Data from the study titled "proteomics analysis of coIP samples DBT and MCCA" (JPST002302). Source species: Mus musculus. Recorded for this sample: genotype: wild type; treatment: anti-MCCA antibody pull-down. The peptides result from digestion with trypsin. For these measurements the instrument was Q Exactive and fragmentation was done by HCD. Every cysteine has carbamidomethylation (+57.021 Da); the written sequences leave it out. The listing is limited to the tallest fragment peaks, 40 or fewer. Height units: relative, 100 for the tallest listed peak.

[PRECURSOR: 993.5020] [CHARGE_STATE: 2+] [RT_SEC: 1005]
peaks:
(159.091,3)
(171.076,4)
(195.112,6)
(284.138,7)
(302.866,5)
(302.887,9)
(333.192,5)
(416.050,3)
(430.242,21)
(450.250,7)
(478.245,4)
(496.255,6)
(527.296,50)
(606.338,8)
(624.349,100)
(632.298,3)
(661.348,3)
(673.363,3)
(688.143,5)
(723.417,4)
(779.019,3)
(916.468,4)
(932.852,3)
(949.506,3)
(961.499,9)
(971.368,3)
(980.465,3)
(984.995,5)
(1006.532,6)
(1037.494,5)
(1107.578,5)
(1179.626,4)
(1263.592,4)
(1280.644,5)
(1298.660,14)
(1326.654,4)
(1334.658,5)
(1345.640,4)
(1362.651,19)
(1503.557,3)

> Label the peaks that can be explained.
Imm-W 159.091
PP internal 195.112
PW internal 284.138
y2 333.192
y3 430.242
PPPW internal 478.245
y4 527.296
y5 624.349
b12++ 632.298
b6 661.348
y6 723.417
b9-CH4SO 916.468
y8 949.506
prec-CH4SO++ 961.499
b9 980.465
prec-NH3++ 984.995
y9 1006.532
b10 1037.494
y10 1107.578
b12 1263.592
b13-CH4SO 1298.660
a13 1334.658
b13-NH3 1345.640
b13 1362.651

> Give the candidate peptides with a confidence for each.
KTQTTTM[+15.9949]ATGPEVPPPWK 99%

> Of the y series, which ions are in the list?
y2, y3, y4, y5, y6, y8, y9 and y10.

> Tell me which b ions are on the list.
b6, b9, b10, b12 and b13.

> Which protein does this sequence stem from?
Titin (Ttn, A2ASS6), residues 328 to 345.